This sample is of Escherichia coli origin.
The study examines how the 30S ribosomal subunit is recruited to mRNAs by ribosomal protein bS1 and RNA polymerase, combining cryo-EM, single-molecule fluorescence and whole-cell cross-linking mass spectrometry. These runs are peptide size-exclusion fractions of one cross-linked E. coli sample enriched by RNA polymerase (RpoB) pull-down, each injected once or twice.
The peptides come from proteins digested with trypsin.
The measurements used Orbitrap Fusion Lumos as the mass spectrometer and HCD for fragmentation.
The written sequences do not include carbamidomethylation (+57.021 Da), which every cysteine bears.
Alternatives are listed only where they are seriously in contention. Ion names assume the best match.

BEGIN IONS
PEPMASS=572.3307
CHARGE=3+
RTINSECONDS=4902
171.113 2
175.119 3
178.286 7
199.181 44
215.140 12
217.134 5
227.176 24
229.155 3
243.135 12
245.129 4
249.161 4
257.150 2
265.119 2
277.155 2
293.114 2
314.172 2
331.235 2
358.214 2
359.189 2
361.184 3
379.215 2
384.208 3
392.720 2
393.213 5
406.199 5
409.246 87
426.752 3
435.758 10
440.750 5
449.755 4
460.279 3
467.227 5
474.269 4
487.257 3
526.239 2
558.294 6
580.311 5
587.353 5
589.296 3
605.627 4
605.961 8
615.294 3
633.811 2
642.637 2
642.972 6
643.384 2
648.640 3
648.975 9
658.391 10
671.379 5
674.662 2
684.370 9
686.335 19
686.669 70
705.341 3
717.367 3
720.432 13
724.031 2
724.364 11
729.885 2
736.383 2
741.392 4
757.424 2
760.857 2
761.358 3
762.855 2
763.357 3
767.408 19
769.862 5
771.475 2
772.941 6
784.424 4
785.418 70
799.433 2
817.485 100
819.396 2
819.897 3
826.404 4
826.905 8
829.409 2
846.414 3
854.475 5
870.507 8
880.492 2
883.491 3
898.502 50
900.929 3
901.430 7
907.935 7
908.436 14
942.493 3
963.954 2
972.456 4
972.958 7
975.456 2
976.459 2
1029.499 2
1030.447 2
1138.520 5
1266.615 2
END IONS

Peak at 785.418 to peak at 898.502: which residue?
The separation is 113.084, consistent with leucine or isoleucine (L/I) at residue mass 113.084.

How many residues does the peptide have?
Length: 15 residues.

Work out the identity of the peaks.
331.235 = y3, 460.279 = y4, 720.432 = y6, 817.485 = y7, 409.246 = y7 2+, 772.941 = y13 2+, 171.113 = b2, 684.370 = b6, 785.418 = b7, 393.213 = b7 2+, 898.502 = b8, 449.755 = b8 2+, 767.408 = b7-H2O, 384.208 = b7-H2O 2+, 880.492 = b8-H2O, 440.750 = b8-H2O 2+, 757.424 = a7, 870.507 = a8, 215.140 = int(TI), 217.134 = int(PF-CO), 243.135 = int(LE), 245.129 = int(PF), 314.172 = int(LEA), 358.214 = int(IPF), 487.257 = int(PFLE), 558.294 = int(PFLEA), 671.379 = int(PFLEAL)

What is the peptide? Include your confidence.
#1 AVLREDTIPFLEALK [0.99]

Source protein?
GMP/IMP nucleotidase YrfG (yrfG, P64636), residues 92 to 106.

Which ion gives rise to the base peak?
m/z: 817.485 | Ion: y7 | Description: the last 7 residues (PFLEALK), charge 1+

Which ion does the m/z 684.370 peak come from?
m/z 684.370 represents b6, namely the first 6 residues (AVLRED), charge 1+.

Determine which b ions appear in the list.
b2, b6, b7 and b8.